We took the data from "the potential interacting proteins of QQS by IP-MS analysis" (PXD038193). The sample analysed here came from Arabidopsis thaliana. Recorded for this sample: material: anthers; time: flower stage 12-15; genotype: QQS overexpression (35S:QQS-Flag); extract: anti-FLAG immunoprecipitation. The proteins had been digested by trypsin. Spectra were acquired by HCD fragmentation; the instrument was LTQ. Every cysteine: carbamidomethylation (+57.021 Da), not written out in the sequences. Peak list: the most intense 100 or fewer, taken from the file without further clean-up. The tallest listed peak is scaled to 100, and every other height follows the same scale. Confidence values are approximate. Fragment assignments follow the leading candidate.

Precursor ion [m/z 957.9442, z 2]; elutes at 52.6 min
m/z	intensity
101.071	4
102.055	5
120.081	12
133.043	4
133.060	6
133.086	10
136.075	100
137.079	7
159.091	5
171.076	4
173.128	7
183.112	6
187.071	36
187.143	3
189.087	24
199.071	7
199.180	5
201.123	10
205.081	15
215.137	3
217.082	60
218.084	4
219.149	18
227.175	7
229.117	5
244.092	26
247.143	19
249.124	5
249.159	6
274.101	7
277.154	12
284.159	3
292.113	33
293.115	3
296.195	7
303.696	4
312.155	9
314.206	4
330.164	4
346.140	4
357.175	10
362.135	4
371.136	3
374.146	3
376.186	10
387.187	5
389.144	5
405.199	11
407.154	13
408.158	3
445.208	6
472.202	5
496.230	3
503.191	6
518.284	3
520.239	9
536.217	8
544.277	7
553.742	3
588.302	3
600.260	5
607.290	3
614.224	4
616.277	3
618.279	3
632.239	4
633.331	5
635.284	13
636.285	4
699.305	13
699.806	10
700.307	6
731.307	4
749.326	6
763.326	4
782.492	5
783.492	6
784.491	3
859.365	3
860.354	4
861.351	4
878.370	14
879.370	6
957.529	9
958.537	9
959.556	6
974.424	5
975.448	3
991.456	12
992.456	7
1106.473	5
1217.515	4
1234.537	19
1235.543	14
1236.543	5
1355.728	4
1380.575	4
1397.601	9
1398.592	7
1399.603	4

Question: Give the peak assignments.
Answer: 205.081 -> y2, 292.113 -> y3, 405.199 -> y4, 518.284 -> y5, 247.143 -> b2, 376.186 -> b3, 536.217 -> b4, 635.284 -> b5, 749.326 -> b6, 878.370 -> b7, 991.456 -> b8, 1106.473 -> b9, 1234.537 -> b10, 1397.601 -> b11, 187.071 -> y2-H2O, 274.101 -> y3-H2O, 387.187 -> y4-H2O, 731.307 -> b6-H2O, 860.354 -> b7-H2O, 974.424 -> b8-NH3, 1217.515 -> b10-NH3, 1380.575 -> b11-NH3, 219.149 -> a2, 607.290 -> a5, 173.128 -> LS-CO internal, 183.112 -> LS-H2O internal, 189.087 -> SE-CO internal, 199.071 -> SE-H2O internal, 199.180 -> LL-CO internal, 201.123 -> LS internal, 217.082 -> SE internal, 227.175 -> LL internal, 229.117 -> VE internal, 244.092 -> NE internal, 249.159 -> YL-CO internal, 277.154 -> YL internal, 296.195 -> LLS-H2O internal, 312.155 -> LSE-H2O internal, 314.206 -> LLS internal, 330.164 -> LSE internal, 357.175 -> NEI internal, 374.146 -> CVN internal, 407.154 -> DQY internal, 472.202 -> NEID internal, 503.191 -> ECVN internal, 520.239 -> IDQY internal, 101.071 -> Imm-Q, 102.055 -> Imm-E, 120.081 -> Imm-F, 133.043 -> Imm-C(cam), 136.075 -> Imm-Y, 137.079 -> Imm-Y+i, 218.084 -> SE internal+i, 293.115 -> y3+i, 408.158 -> DQY internal+i, 636.285 -> b5+i, 861.351 -> b7-H2O+i, 879.370 -> b7+i, 992.456 -> b8+i, 1235.543 -> b10+i, 1236.543 -> b10+2i, 1398.592 -> b11+i, 1399.603 -> b11+2i

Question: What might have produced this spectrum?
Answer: FVECVNEIDQYLLSEG
Posterior probability: 99%

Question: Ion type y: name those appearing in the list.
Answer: y2, y3, y4 and y5.

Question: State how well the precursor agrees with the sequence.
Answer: By calculation the m/z is 957.9431, which means an error of +1.1 ppm.

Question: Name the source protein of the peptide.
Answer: MLP-like protein 168 (MLP168, Q9C7I3), residues 136 to 151; number of other genes with the same peptide: 2.